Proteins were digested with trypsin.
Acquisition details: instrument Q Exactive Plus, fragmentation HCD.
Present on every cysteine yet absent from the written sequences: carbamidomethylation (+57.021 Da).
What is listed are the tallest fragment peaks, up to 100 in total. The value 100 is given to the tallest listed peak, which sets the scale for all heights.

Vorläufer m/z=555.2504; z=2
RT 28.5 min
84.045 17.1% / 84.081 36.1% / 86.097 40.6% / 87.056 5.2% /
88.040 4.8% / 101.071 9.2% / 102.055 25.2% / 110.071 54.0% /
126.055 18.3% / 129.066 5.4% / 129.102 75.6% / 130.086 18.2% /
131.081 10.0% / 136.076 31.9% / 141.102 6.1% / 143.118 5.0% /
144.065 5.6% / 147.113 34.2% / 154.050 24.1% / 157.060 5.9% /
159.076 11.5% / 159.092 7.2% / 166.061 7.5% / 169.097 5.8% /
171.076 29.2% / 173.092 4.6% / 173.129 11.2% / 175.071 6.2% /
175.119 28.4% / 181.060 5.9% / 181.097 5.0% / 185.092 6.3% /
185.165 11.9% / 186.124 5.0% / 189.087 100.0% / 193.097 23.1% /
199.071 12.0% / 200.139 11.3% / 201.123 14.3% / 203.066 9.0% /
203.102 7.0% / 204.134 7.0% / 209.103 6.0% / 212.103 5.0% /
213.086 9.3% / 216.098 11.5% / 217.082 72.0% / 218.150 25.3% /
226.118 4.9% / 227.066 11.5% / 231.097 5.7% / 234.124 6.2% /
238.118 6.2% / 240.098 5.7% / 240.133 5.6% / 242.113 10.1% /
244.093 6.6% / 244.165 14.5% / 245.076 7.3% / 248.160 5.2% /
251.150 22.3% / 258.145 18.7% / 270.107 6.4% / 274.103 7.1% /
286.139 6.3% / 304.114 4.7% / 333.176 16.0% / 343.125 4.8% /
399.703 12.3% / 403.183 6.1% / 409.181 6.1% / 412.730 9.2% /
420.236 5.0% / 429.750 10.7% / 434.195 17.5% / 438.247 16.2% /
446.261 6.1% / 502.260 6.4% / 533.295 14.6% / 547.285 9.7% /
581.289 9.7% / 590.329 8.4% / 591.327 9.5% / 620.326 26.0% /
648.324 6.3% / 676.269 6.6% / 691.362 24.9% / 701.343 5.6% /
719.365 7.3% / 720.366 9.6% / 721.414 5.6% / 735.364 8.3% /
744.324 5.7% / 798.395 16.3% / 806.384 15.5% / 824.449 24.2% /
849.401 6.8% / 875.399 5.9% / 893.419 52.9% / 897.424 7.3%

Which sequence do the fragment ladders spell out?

With m/z 555.2504 and charge 2+, the precursor has a neutral mass of 1108.486 Da.

Here is the y series, read from the C-terminus and starting from water plus a proton (19.018):
y1 147.113: +128.095 = K
y2 218.150: +71.037 = A
y3 333.176: +115.026 = D
y4 446.261: +113.085 = L/I
y5 533.295: +87.034 = S
y6 620.326: +87.031 = S
y7 691.362: +71.036 = A
y8 806.384: +115.022 = D
y9 893.419: +87.035 = S
Last y -> MH+ (whole peptide): 216.07 = maybe D + T, or E + S; order not shown

b series, read from the N-terminus, beginning at a proton (1.007):
b2 217.082: +216.075 = maybe D + T, or E + S; order not shown
b3 304.114: +87.032 = S

So far the sequence reads <216.075>SDASSLDAK, with masses in place of the unread parts. Mass does not tell L from I, so L stands for either.

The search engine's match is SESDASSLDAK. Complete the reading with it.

216.075: SE, 216.075 by calculation
Peptide mass: 1108.488 Da (calculated).

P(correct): 99%
Peak annotations: 84.045 imm. E-H2O, 84.081 imm. K-NH3, 86.097 imm. L/I, 88.040 imm. D, 102.055 imm. E, 129.102 y1-H2O, 130.086 y1-NH3, 147.113 y1, 189.087 a2, 199.071 b2-H2O, 200.139 y2-H2O, 201.123 y2-NH3, 217.082 b2, 218.150 y2, 258.145 y5-H2O++, 274.103 internal SDA, 304.114 b3, 333.176 y3, 403.183 internal SSLD, 446.261 y4, 533.295 y5, 620.326 y6, 691.362 y7, 806.384 y8, 893.419 y9